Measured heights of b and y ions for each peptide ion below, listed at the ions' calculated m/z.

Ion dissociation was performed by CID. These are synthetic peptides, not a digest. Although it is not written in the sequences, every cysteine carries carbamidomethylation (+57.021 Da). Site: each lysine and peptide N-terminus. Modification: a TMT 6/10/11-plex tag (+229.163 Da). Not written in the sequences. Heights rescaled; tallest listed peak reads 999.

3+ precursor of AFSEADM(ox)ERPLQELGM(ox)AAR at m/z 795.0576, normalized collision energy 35
664.350 200 b4
735.387 599 b5
746.869 200 b11++
763.377 200 y7
850.414 999 b6
860.411 200 y15++
875.419 400 b13++

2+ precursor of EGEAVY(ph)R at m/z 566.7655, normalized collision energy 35
175.119 140 y1
359.213 310 b1
387.663 20 y6++
416.234 90 b2
418.149 100 y2
517.217 979 y3
545.277 999 b3
588.254 460 y4
616.314 310 b4
715.382 609 b5
717.297 90 y5
774.318 410 y6
958.412 330 b6

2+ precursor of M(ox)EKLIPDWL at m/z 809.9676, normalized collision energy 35
318.181 30 y2
488.799 80 b4++
506.248 10 b2
530.261 170 y4
545.341 320 b5++
643.345 20 y5
651.381 999 b7++
744.420 160 b8++
976.590 40 b4
1089.674 290 b5
1113.687 20 y7

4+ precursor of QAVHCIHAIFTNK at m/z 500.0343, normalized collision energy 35
245.663 30 y2++
296.187 100 y3++
333.200 60 b4++
358.229 20 b1
359.194 170 b7+++
369.721 250 y4++
376.276 310 y1
382.873 440 b8+++
413.216 50 b5++
420.568 769 b9+++
426.263 40 y5++
429.266 50 b2
444.915 20 y9+++
461.782 80 y6++
469.758 519 b6++
490.319 420 y2
503.273 40 b11+++
523.624 10 y11+++
528.334 80 b3
530.311 30 y7++
538.287 230 b7++
541.287 190 b12+++
547.303 50 y12+++
573.806 639 b8++
591.366 360 y3
630.348 999 b9++
665.393 20 b4
666.868 30 y9++
703.882 380 b10++
735.398 30 y10++
738.435 260 y4
754.406 40 b11++
811.427 20 b12++
825.424 10 b5
938.508 10 b6